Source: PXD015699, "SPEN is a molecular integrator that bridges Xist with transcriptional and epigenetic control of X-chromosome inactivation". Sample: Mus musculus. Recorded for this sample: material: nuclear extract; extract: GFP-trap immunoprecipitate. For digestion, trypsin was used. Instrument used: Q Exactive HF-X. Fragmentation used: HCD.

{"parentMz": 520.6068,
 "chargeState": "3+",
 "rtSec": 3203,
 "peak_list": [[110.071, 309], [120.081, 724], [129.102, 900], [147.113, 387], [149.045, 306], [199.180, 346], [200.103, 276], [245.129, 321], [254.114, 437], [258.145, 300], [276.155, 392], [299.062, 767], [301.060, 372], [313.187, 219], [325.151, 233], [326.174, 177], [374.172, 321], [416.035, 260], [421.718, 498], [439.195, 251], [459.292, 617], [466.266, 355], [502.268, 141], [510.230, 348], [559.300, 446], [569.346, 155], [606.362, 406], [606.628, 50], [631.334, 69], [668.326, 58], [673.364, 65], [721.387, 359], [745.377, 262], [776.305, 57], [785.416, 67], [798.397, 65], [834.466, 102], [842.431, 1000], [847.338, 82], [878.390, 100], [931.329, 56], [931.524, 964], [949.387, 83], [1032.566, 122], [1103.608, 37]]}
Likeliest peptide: [Acetyl]-ATGANATPLDFPSKK
ID confidence: secure
Modifications: acetylation on the N-terminus | Chemical formula: C69H110N18O23 | Monoisotopic mass: 1558.7991 Da | Explained intensity: 48% | Backbone bonds with an ion: 9 of 14 | Species: Mus musculus | Residues whose order the peaks leave open: A1-T2, G3-N5, P12-K14
Annotation:
y1: 147.113
y4: 459.292
y5: 606.362
y6: 721.387
y7: 834.466
y8: 931.524
y8^2: 466.266
y9: 1032.566
y10: 1103.608
y13^2: 673.364
y1-H2O: 129.102
b3-H2O: 254.114
b4-H2O: 325.151
b5-H2O: 439.195
b6-H2O: 510.230
internal PSK: 313.187
internal PLD: 326.174
imm(F): 120.081